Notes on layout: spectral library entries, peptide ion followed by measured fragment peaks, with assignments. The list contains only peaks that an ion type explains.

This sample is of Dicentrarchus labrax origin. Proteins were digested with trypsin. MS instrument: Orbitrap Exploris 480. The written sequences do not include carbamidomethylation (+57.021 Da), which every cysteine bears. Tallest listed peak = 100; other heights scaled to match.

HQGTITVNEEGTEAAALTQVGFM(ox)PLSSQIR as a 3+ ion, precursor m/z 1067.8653
120.081;19 imm F
175.119;27 y1
204.086;53 b4-NH3²⁺
503.298;19 y4
537.281;14 b5
590.326;26 y5
689.815;31 b13-H2O²⁺
698.822;18 b13²⁺
725.333;22 b14-H2O²⁺
734.341;33 b14²⁺
737.398;26 b7
760.851;14 b15-H2O²⁺
761.349;15 b15-NH3²⁺
769.859;29 b15²⁺
796.366;13 b16-H2O²⁺
800.463;100 y7
805.372;20 b16²⁺
851.441;12 b8
947.504;23 y8
1030.569;16 y9-CH4SO
1087.591;65 y10-CH4SO
1094.567;22 y9
1109.528;19 b10
1151.589;93 y10
1166.532;15 b11
1250.663;39 y11
1314.713;15 y12-CH4SO
1378.712;23 y12
1389.711;13 y26²⁺
1415.766;17 y13-CH4SO
1467.678;12 b14
1479.778;24 y13
1538.714;16 b15
1609.759;24 b16
1722.845;12 b17
Certainty: confident